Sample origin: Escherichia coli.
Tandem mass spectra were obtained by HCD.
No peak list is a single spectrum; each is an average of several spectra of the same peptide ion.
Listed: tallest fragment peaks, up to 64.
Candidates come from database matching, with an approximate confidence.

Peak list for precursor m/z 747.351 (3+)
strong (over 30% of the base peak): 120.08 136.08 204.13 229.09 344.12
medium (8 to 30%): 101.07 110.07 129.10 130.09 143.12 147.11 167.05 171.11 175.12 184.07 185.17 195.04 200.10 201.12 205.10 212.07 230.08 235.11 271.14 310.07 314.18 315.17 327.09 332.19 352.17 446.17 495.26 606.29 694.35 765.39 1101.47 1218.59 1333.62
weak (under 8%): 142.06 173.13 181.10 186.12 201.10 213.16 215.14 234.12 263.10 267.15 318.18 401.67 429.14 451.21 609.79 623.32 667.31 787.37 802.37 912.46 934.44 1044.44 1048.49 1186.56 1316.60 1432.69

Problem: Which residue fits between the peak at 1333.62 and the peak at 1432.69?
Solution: The spacing of 99.07 matches valine (V), whose residue mass is 99.07.

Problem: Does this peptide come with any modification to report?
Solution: Yes, it carries a sodium ion in place of a proton on D9.

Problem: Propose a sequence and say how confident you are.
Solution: NNDFFGLVDGLNFAAQYQGK with a sodium ion in place of a proton (+21.982 Da); the site is not settled (prob. 0.99)

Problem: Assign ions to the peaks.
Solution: {"147.11": "y1", "204.13": "y2", "332.19": "y3", "495.26": "y4", "623.32": "y5", "694.35": "y6", "765.39": "y7", "912.46": "y8", "1333.62": "y12", "667.31": "y12^2", "1432.69": "y13", "229.09": "b2", "344.12": "b3", "1044.44": "b9", "1101.47": "b10", "129.10": "y1-H2O", "130.09": "y1-NH3", "186.12": "y2-H2O", "314.18": "y3-H2O", "315.17": "y3-NH3", "606.29": "y5-NH3", "1316.60": "y12-NH3", "212.07": "b2-NH3", "327.09": "b3-NH3", "201.10": "a2", "143.12": "internal GL-CO", "167.05": "internal D(na)G-CO", "171.11": "internal GL", "185.17": "internal LV-CO", "195.04": "internal D(na)G", "200.10": "internal AQ", "205.10": "internal FG", "213.16": "internal LV", "230.08": "internal ND", "235.11": "internal DF-CO", "263.10": "internal DF", "271.14": "internal AAQ", "318.18": "internal FGL", "352.17": "internal FFG", "101.07": "immonium Q", "120.08": "immonium F", "136.08": "immonium Y"}

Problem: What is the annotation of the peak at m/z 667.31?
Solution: The identity of the m/z 667.31 peak is y12^2: the last 12 residues (DGLNFAAQYQGK), charge 2+.

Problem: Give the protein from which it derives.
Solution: Putative outer membrane porin protein NmpC (nmpC, P21420), residues 159 to 178.

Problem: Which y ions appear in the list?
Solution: y1, y2, y3, y4, y5, y6, y7, y8, y12 and y13.